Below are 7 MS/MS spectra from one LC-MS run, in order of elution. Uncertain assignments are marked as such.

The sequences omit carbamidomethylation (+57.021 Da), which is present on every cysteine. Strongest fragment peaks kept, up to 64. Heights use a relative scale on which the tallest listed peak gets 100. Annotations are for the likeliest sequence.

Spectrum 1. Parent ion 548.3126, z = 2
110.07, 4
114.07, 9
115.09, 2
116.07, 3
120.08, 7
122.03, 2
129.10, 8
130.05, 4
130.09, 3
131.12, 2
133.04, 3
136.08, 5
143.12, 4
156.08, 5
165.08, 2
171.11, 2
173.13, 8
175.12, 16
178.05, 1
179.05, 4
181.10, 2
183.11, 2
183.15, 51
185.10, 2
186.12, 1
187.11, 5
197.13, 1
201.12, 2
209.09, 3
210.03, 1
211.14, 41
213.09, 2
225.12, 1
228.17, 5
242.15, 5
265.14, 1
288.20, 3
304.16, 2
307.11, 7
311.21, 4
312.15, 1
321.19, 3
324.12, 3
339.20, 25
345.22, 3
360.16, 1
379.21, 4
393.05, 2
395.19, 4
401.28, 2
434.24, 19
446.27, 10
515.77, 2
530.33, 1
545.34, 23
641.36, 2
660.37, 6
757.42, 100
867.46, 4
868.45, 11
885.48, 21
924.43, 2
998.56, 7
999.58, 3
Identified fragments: 175.12 -> y1 +R | 288.20 -> y2 +I | 345.22 -> y3 +G | 446.27 -> y4 +T | 545.34 -> y5 +V | 660.37 -> y6 +D | 757.42 -> y7 +P | 379.21 -> y7++ | 885.48 -> y8 +Q | 998.56 -> y9 +L | 211.14 -> b2 +PL | 339.20 -> b3 +Q | 867.46 -> y8-H2O | 868.45 -> y8-NH3 | 434.24 -> y8-H2O++ | 321.19 -> b3-H2O | 183.15 -> a2 | 311.21 -> a3 | 143.12 -> int(GI-CO) | 171.11 -> int(GI) | 173.13 -> int(VT-CO) | 183.11 -> int(VT-H2O) | 201.12 -> int(VT) | 213.09 -> int(PD) | 242.15 -> int(LQ) | 312.15 -> int(PDV)
Putative IDs: {"PLQPDVTGIR": 0.99}

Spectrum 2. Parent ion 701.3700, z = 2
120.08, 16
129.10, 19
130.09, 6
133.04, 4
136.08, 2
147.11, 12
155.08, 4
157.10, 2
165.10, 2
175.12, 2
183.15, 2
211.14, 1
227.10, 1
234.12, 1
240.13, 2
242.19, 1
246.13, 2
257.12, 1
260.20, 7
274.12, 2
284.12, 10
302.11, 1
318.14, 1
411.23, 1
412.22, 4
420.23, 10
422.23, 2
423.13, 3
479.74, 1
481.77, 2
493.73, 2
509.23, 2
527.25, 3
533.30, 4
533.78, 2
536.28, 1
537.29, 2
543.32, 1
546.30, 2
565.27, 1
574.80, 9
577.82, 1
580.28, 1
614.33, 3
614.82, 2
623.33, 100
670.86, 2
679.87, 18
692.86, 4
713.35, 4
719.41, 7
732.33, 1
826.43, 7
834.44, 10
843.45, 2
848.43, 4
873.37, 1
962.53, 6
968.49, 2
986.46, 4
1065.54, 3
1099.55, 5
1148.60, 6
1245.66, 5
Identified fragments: 147.11 -> y1 +K | 260.20 -> y2 +L | 420.23 -> y3 +C | 719.41 -> y6 +SVI | 834.44 -> y7 +D | 962.53 -> y8 +K | 481.77 -> y8++ | 546.30 -> y9++ +E | 1148.60 -> y10 +G | 574.80 -> y10++ | 1245.66 -> y11 +P | 623.33 -> y11++ | 157.10 -> b1 +[Carbamyl]-I | 130.09 -> y1-NH3 | 242.19 -> y2-H2O | 537.29 -> y9-H2O++ | 614.33 -> y11-H2O++ | 129.10 -> a1 | 692.86 -> precursor-NH3++ | 155.08 -> int(PG) | 246.13 -> int(IC-CO) | 274.12 -> int(IC) | 284.12 -> int(PGE) | 412.22 -> int(PGEK) | 527.25 -> int(PGEKD) | 133.04 -> C(cam) immonium
Putative IDs: {"[Carbamyl]-IPGEKDSVICLK": 0.90}

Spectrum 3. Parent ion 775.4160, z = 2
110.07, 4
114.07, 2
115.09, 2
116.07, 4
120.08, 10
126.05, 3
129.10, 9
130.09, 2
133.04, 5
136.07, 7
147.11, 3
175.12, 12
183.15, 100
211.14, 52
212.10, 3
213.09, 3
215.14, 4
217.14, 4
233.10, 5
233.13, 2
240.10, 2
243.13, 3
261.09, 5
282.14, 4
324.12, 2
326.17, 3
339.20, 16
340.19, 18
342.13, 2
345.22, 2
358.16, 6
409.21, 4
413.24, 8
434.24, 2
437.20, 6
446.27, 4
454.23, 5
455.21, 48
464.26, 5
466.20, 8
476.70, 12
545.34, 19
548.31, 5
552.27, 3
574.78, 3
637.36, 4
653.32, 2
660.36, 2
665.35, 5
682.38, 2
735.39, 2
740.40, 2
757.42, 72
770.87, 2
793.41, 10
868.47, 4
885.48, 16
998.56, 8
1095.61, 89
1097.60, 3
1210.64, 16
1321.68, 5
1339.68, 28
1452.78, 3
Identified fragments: 175.12 -> y1 +R | 345.22 -> y3 +GI | 446.27 -> y4 +T | 545.34 -> y5 +V | 757.42 -> y7 +PD | 885.48 -> y8 +Q | 998.56 -> y9 +L | 1095.61 -> y10 +P | 548.31 -> y10++ | 1210.64 -> y11 +D | 1339.68 -> y12 +E | 1452.78 -> y13 +I | 211.14 -> b2 +PI | 340.19 -> b3 +E | 455.21 -> b4 +D | 552.27 -> b5 +P | 665.35 -> b6 +L | 793.41 -> b7 +Q | 434.24 -> y8-H2O++ | 1321.68 -> y12-H2O | 437.20 -> b4-H2O | 183.15 -> a2 | 637.36 -> a6 | 213.09 -> int(DP) | 215.14 -> int(IE-CO) | 243.13 -> int(IE) | 324.12 -> int(EDP-H2O) | 326.17 -> int(DPL) | 339.20 -> int(PLQ) | 342.13 -> int(EDP) | 358.16 -> int(IED) | 454.23 -> int(DPLQ)
Putative IDs: {"PIEDPLQPDVTGIR": 0.99}

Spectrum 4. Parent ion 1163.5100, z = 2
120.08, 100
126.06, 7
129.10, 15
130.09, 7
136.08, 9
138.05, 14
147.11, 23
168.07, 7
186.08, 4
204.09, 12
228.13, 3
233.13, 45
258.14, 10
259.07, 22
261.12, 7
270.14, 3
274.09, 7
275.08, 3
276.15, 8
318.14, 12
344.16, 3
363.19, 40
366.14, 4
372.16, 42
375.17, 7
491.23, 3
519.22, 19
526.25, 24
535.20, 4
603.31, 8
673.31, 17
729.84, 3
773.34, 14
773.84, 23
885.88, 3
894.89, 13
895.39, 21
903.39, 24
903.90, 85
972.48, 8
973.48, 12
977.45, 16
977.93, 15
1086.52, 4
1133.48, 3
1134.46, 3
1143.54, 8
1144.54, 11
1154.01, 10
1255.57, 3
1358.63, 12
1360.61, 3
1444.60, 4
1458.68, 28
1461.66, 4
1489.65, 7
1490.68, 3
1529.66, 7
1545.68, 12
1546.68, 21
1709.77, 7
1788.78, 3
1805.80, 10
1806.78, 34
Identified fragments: 147.11 -> y1 +K | 276.15 -> y2 +E | 363.19 -> y3 +S | 526.25 -> y4 +Y | 673.31 -> y5 +F | 972.48 -> y8 +GNK | 1086.52 -> y9 +N | 1143.54 -> y10 +G | 1489.65 -> y13 +GCQ[Deamidated] | 1546.68 -> y14 +G | 773.84 -> y14++ | 1806.78 -> y16 +PY | 903.90 -> y16++ | 129.10 -> y1-H2O | 130.09 -> y1-NH3 | 258.14 -> y2-H2O | 1255.57 -> y11-NH3 | 1529.66 -> y14-NH3 | 1788.78 -> y16-H2O | 894.89 -> y16-H2O++ | 895.39 -> y16-NH3++ | 233.13 -> int(PY-CO) | 261.12 -> int(PY) | 275.08 -> int(GGC) | 318.14 -> int(PYG) | 375.17 -> int(PYGG) | 535.20 -> int(PYGGC) | 120.08 -> F immonium | 136.08 -> Y immonium | 1144.54 -> y10 iso1
Putative IDs: {"CVLFPYGGCQ[Deamidated]GNGNKFYSEK": 0.60, "CVLFPYGGCQGN[Deamidated]GNKFYSEK": 0.25}

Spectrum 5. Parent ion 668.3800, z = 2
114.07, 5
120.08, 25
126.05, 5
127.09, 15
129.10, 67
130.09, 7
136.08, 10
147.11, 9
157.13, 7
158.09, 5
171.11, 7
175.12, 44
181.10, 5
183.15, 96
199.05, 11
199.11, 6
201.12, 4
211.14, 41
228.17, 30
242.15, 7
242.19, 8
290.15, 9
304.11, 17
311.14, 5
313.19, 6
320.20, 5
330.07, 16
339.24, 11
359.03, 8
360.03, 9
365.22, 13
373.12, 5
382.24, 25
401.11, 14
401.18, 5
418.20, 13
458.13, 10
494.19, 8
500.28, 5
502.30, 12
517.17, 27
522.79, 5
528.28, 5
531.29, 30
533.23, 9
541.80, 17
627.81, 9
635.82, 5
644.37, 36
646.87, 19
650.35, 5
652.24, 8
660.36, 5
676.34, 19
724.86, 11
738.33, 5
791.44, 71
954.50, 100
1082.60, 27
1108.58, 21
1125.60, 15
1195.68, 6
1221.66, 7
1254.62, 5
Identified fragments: 175.12 -> y1 +R | 290.15 -> y2 +D | 418.20 -> y3 +Q | 531.29 -> y4 +I | 644.37 -> y5 +I | 791.44 -> y6 +F | 954.50 -> y7 +Y | 1082.60 -> y8 +K | 541.80 -> y8++ | 1195.68 -> y9 +L | 382.24 -> b3 +[Carbamyl]-PLK | 158.09 -> y1-NH3 | 401.18 -> y3-NH3 | 365.22 -> b3-NH3 | 528.28 -> b4-NH3 | 242.15 -> int(IQ) | 242.19 -> int(LK) | 311.14 -> int(YF) | 502.30 -> int(FIIQ) | 120.08 -> F immonium | 136.08 -> Y immonium
Putative IDs: {"[Carbamyl]-PLKYFIIQDR": 0.90}

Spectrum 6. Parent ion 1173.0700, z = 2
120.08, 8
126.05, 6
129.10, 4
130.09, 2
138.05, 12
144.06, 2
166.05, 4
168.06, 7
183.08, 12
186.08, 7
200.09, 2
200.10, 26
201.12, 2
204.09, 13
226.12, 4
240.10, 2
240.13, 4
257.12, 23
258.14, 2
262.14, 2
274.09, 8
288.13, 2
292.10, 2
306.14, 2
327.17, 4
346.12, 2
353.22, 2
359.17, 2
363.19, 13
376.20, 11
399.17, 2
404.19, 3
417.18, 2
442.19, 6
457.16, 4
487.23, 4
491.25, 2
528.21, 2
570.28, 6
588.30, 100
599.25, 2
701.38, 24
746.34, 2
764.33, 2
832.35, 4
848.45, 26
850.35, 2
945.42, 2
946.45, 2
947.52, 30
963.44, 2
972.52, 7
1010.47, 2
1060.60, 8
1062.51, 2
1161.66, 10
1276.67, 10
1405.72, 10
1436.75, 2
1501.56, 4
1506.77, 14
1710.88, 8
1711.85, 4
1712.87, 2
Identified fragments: 262.14 -> y2 +DK | 363.19 -> y3 +T | 491.25 -> y4 +Q | 588.30 -> y5 +P | 701.38 -> y6 +L | 848.45 -> y7 +F | 947.52 -> y8 +V | 1060.60 -> y9 +I | 1161.66 -> y10 +T | 1276.67 -> y11 +D | 1405.72 -> y12 +E | 1506.77 -> y13 +T | 1710.88 -> y15 +GF | 129.10 -> y1-H2O | 130.09 -> y1-NH3 | 570.28 -> y5-H2O | 200.10 -> int(AQ) | 226.12 -> int(PQ) | 257.12 -> int(AQG) | 288.13 -> int(GFT-H2O) | 306.14 -> int(GFT) | 327.17 -> int(PQT) | 346.12 -> int(TED) | 404.19 -> int(AQGF) | 442.19 -> int(PQTD) | 120.08 -> F immonium
Putative IDs: {"FCKAQGFTEDTIVFLPQTDK": 0.90}

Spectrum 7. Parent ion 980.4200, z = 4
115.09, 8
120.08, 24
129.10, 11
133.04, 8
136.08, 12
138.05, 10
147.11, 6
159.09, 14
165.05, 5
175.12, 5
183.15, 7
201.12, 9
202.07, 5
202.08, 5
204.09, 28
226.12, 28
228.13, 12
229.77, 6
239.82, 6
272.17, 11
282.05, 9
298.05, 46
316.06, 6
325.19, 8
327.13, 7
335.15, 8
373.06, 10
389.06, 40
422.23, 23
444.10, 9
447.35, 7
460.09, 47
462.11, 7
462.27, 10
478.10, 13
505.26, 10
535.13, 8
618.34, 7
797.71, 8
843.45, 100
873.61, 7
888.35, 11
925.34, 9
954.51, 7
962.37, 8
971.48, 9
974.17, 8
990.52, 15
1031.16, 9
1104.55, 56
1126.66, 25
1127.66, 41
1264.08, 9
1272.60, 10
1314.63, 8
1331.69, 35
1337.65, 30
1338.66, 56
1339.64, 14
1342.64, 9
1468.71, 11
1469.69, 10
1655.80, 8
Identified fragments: 175.12 -> y1 +R | 335.15 -> y2 +C | 505.26 -> y4 +GL | 618.34 -> y5 +L | 843.45 -> y7 +PQ | 422.23 -> y7++ | 990.52 -> y8 +F | 1104.55 -> y9 +N | 1331.69 -> y11 +NI | 1272.60 -> y22++ | 971.48 -> y17-H2O++ | 1264.08 -> y22-NH3++ | 133.04 -> a1 | 325.19 -> int(PQV) | 120.08 -> F immonium
Putative IDs: {"CCSAGCATFCSLPN[Deamidated]DKEGSCPQVNINFPQLGLCR": 0.60, "CCSAGCATFCSLPNDKEGSCPQ[Deamidated]VNINFPQLGLCR": 0.25}

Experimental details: Sample: Homo sapiens. Experimental condition: material: urine; clinical group: healthy; extract: protein fraction (ultrafiltration retentate, digested); fraction: fraction 3-5; method: LC-MS/MS, Q Exactive. Fragmentation | HCD.